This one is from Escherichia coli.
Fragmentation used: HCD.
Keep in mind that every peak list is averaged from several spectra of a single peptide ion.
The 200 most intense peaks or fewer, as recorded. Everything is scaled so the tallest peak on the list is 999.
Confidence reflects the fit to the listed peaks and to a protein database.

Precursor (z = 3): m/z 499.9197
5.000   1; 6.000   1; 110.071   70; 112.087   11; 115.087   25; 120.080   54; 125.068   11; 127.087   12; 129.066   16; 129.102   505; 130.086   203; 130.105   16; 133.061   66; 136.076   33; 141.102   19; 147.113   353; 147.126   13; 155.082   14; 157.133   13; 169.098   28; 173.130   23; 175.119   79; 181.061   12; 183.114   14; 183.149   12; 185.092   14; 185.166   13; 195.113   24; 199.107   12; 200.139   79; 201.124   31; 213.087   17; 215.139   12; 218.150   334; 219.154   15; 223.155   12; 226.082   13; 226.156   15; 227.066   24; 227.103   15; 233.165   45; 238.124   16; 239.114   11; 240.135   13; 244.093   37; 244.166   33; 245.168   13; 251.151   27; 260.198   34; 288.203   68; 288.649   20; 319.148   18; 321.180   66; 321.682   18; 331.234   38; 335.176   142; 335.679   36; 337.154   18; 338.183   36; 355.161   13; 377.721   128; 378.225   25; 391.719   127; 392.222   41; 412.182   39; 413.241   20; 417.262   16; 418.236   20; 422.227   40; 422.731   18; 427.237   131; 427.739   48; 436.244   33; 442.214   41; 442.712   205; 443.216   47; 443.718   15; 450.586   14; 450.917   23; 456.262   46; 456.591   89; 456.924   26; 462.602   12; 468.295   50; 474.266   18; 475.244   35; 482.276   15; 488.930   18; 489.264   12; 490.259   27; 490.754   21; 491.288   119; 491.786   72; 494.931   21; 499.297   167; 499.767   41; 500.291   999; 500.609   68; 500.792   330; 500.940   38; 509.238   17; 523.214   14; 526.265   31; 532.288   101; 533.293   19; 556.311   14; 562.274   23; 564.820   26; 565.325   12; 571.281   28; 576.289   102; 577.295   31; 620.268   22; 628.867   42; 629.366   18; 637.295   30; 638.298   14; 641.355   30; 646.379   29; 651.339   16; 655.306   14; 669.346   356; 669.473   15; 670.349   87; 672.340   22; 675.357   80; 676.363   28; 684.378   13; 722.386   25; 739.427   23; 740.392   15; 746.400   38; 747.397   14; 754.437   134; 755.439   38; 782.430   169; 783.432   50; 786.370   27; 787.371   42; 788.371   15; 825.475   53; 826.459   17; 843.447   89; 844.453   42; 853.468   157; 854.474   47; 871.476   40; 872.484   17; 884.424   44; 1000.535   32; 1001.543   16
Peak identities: y1 at 175.119 | y2 at 338.183 | y3 at 475.244 | y3++ at 238.124 | y4 at 576.289 | y4++ at 288.649 | y5 at 675.357 | y6 at 746.400 | y7 at 843.447 | y7++ at 422.227 | b6 at 655.306 | y9-NH3++ at 526.265 | b2-H2O at 227.066 | b3-H2O at 355.161 | b4-H2O at 412.182 | b5-H2O at 509.238 | b6-H2O at 637.295 | b6-H2O++ at 319.148 | imm(H) at 110.071 | imm(R-NH3) at 112.087 | imm(Y) at 136.076 | y7++ iso1 at 422.731 | y4 iso1 at 577.295 | b6-H2O iso1 at 638.298 | y5 iso1 at 676.363 | y6 iso1 at 747.397 | y7 iso1 at 844.453
Candidate peptides: {"EDKGPQPAVTHYR": "90%"}
PTMs: none; Elemental formula: C65H100N20O21; Calculated mass: 1496.7372 Da; Cleavages seen: 7 of 12; Source protein: tRNA pseudouridine synthase C (truC, P0AA41); Species: Escherichia coli